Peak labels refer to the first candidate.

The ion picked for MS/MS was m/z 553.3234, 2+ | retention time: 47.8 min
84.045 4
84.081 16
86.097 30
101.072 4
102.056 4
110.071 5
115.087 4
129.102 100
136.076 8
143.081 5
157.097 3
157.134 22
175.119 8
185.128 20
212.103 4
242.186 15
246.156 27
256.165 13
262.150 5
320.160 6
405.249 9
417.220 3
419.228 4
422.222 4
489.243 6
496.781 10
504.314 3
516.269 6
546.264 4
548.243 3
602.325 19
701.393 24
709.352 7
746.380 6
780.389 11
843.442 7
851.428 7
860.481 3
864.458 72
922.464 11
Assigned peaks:
y7 864.458
immonium L/I 86.097
y2 246.156
y6 701.393
y5 602.325
immonium K-NH3 84.081
b2 242.186
y8^2+ 496.781
b3 405.249
immonium Y 136.076
y1 175.119
y4 489.243
immonium Q-NH3 84.045
immonium Q 101.072
b7 860.481
b4 504.314
Assignment: LKYVLQDAR, almost certain, 99%
PTMs: none
Elemental formula: C50H84N14O14
Precursor mass error: +2.8 ppm
Share of listed intensity explained: 49%
Precursor neutral mass: 1104.632 Da
Residues whose order the peaks leave open: Q6-D7

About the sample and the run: The specimen is from Homo sapiens. The sample: strain: HEK293T; material: cells. Digested with trypsin. Fragmented by HCD.